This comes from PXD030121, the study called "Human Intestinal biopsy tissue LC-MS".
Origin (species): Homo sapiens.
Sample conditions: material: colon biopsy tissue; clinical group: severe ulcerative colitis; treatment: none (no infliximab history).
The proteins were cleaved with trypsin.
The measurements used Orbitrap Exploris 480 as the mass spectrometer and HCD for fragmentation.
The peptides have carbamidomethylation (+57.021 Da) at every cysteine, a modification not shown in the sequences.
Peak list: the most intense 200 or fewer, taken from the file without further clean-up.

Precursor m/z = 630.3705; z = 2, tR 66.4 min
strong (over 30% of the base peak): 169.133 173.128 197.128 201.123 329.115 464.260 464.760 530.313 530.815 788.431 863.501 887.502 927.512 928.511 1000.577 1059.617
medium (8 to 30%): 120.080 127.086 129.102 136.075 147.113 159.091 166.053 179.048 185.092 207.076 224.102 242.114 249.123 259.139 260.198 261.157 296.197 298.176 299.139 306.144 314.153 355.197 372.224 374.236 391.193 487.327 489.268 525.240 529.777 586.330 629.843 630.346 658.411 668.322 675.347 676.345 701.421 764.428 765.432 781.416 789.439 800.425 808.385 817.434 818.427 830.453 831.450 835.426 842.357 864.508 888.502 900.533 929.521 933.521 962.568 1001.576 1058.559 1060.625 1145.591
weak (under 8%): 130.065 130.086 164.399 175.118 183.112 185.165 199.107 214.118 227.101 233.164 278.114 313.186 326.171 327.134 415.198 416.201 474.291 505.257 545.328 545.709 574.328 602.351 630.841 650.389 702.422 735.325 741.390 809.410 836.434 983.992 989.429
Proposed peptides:
1. SLPVVNYNLLK, near certain, 99%
Mods: none | Monoisotopic mass: 1258.7285 Da | Species: Homo sapiens | Observed mass: 1258.726 Da
Ion assignments:
- 147.113: y1 +K
- 260.198: y2 +L
- 487.327: y4 +NL
- 650.389: y5 +Y
- 764.428: y6 +N
- 863.501: y7 +V
- 962.568: y8 +V
- 1059.617: y9 +P
- 530.313: y9²⁺
- 201.123: b2 +SL
- 298.176: b3 +P
- 129.102: y1-H2O
- 130.086: y1-NH3
- 183.112: b2-H2O
- 173.128: a2
- 296.197: int PVV
- 313.186: int VVN
- 136.075: imm(Y)
- 530.815: y9²⁺ isotope
- 765.432: y6 isotope
- 864.508: y7 isotope
- 1060.625: y9 isotope